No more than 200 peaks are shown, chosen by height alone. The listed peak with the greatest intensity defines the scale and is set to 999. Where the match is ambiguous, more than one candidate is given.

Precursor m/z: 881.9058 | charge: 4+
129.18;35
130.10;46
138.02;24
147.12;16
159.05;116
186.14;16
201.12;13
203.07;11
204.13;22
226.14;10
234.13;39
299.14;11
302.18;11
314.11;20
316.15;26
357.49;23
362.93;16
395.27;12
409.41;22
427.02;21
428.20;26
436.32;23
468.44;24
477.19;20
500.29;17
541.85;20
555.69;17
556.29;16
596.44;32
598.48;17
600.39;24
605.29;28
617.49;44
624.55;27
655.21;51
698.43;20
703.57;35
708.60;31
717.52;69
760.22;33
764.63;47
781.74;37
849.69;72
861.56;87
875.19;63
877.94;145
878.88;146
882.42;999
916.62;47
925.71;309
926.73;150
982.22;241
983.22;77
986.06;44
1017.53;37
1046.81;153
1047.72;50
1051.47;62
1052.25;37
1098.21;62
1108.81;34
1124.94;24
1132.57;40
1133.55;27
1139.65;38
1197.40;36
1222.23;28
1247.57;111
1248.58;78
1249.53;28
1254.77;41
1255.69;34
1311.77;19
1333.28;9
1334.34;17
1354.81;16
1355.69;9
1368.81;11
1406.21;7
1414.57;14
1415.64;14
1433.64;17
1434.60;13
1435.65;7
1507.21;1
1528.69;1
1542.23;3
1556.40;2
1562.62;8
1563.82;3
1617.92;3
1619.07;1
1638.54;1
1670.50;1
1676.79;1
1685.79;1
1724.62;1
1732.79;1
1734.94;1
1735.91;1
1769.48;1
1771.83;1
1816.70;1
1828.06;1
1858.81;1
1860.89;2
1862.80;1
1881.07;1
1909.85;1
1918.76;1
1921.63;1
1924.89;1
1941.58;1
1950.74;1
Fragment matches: y1 +K (147.12), y2 +S (234.13), y4 +NE (477.19), y5 +K (605.29), y9^2 (541.85), y13 (1414.57), y14^2 +L (764.63), y16^2 +GH (861.56), y17^3 +A (598.48), y18^2 +G (925.71), y18^3 (617.49), y19^2 +I (982.22), y19^3 (655.21), y20^2 +E (1046.81), y21^2 +W (1139.65), y21^3 (760.22), y22^2 +D (1197.40), y23^2 +D (1254.77), y25^2 +SL (1354.81), y26^2 +C (1406.21), b5 (600.39), b7^2 +NC (409.41), b9 +SL (1017.53), b10 +D (1132.57), b11 +D (1247.57), b11^2 (624.55), b12 +W (1433.64), b12^2 (717.52), b13 +E (1562.62), b13^2 (781.74), b15 +IG (1732.79), b17 +AG (1860.89), b23^2 (1222.23), b30^3 (1098.21), y1-NH3 (130.10), y18-H2O^2 (916.62), b12-H2O (1415.64), imm(W) (159.05), b10 iso1 (1133.55), b11 iso1 (1248.58), b12 iso1 (1434.60), b13 iso1 (1563.82)
Proposed peptides:
1. RLSENNCSLDDWEIGAGHLSSSAFNSEKNESK, 99%
Mods: none | Theoretical neutral mass: 3523.5910 Da | Backbone bonds with an ion: 19 of 31 | Protein: LIM domain and actin-binding protein 1 (Lima1, Q9ERG0) | Taxon: Mus musculus | Measured neutral mass: 3523.594 Da | Residues whose order the peaks leave open: R1-N5, S8-L9, S20-A23, F24-E27, N29-E30

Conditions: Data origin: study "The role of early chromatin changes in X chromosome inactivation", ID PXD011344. This sample is of Mus musculus origin. Nuclear extracts, anti-FLAG M2 magnetic bead IP, on-bead trypsin/LysC digestion, C18 StageTip desalting; nano-LC on 50 cm C18 column, 100 min gradient, Orbitrap Fusion with HCD fragmentation and ion trap MS2; label-free quantification. The sample: strain: TX1072 female embryonic stem cell line or derived clone; material: embryonic stem cell nuclear extract; extract: anti-FLAG immunoprecipitation, on-bead digest. Enzyme used for proteolysis: trypsin. The fragmentation method was HCD, and the measurements were made on Orbitrap Fusion. The fragment scans are low resolution (about ±0.5 m/z).